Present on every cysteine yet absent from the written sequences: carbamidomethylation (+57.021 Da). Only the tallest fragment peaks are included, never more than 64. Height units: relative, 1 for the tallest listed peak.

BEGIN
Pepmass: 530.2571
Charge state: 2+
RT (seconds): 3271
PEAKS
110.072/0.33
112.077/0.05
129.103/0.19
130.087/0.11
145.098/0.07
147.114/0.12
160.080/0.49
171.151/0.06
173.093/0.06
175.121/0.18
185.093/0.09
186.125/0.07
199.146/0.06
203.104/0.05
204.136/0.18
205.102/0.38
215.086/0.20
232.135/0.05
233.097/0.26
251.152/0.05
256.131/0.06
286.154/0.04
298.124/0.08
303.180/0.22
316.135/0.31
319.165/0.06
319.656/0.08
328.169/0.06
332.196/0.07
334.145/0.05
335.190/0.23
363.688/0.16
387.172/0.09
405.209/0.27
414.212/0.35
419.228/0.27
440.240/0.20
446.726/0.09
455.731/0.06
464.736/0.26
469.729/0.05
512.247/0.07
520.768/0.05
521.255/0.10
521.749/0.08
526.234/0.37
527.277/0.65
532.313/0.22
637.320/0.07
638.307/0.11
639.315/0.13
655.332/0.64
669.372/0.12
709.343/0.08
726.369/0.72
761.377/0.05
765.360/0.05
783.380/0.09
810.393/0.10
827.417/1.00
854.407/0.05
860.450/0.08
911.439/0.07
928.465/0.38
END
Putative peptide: MTTAQSHQR
ID confidence: very high, 99%
Modified residues: none
Molecular formula: C41H70N16O15S
Share of listed intensity explained: 69%
Bonds covered: 8 of 8
Organism: Homo sapiens
Order not fixed by the main ion series: none
Marked peaks:
  110.072 H immonium
  145.098 int. TA-CO
  173.093 int. TA
  175.121 y1
  185.093 int. TT-H2O
  203.104 int. TT
  205.102 a2
  215.086 b2-H2O
  233.097 b2
  286.154 y2-NH3
  303.180 y2
  316.135 b3-H2O
  319.165 y5-H2O²⁺
  319.656 y5-NH3²⁺
  328.169 y5²⁺
  334.145 b3
  363.688 y6²⁺
  387.172 b4-H2O
  405.209 y7-H2O²⁺
  414.212 y7²⁺
  440.240 y3
  455.731 y8-H2O²⁺
  464.736 y8²⁺
  521.255 parent-H2O²⁺
  521.749 parent-NH3²⁺
  527.277 y4
  637.320 y5-H2O
  638.307 y5-NH3
  655.332 y5
  709.343 y6-NH3
  726.369 y6
  810.393 y7-NH3
  827.417 y7
  911.439 y8-NH3
  928.465 y8

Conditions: Sample organism: Homo sapiens. Ions fragmented via HCD.